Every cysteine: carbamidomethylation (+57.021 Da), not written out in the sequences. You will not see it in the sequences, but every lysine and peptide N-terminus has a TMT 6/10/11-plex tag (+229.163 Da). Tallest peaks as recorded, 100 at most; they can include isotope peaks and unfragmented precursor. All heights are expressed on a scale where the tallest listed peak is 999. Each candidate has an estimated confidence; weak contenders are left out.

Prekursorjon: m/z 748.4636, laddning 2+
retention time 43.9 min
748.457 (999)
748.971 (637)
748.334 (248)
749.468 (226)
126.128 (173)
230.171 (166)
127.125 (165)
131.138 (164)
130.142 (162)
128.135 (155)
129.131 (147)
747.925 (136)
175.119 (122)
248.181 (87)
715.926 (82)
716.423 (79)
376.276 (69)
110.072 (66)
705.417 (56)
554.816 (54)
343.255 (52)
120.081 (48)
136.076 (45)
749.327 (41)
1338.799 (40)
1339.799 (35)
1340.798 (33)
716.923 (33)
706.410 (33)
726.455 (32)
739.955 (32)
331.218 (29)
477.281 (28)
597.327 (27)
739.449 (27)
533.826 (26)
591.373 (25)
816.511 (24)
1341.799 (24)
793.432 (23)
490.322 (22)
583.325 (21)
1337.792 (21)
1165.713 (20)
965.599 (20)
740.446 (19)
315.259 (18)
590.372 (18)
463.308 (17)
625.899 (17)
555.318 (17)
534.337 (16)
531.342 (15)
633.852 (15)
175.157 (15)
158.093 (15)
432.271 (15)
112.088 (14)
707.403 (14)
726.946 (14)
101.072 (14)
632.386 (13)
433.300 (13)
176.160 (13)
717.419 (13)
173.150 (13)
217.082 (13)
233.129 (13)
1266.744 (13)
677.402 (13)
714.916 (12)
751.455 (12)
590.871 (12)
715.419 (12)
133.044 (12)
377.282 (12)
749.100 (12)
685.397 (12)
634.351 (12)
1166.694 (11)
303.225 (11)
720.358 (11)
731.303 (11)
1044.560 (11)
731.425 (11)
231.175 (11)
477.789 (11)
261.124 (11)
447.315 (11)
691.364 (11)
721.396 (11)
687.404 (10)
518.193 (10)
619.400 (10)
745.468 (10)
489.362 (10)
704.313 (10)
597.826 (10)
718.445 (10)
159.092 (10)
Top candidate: TTVTLAHLLAAR - 0.99
Chemical formula: C64[13C]4H119N18[15N]O18
Calculated mass: 1494.9085 Da
Precursor error: +2.8 ppm
Cleavages seen: 11 of 11
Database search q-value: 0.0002
Identified fragments: 110.072 is H immonium, 112.088 is R-NH3 immonium, 126.128 is reporter, 127.125 is reporter, 128.135 is reporter, 129.131 is reporter, 130.142 is reporter, 131.138 is reporter, 158.093 is y1-NH3, 175.119 is y1, 230.171 is whole tag, 231.175 is whole tag iso1, 303.225 is a1, 331.218 is b1, 432.271 is b2, 477.281 is b7^2, 531.342 is b3, 533.826 is b8^2, 590.372 is b9^2, 590.871 is b9^2 iso1, 625.899 is b10^2, 632.386 is b4, 739.449 is p-H2O^2, 739.955 is p-NH3^2, 745.468 is b5, 751.455 is y7, 816.511 is b6, 965.599 is y9, 1165.713 is y11

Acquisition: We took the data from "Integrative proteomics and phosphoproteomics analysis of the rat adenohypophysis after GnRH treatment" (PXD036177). Species sampled: Rattus norvegicus. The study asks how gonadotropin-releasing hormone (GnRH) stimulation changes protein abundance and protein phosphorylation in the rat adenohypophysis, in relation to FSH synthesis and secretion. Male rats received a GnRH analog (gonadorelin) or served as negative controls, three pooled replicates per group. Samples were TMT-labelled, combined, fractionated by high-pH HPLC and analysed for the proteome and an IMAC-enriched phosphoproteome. Sample details: material: adenohypophysis; multiplexed conditions: negative control and GnRH (gonadorelin) treated. Digestion enzyme: trypsin. Fragmentation: HCD; instrument: Q Exactive HF.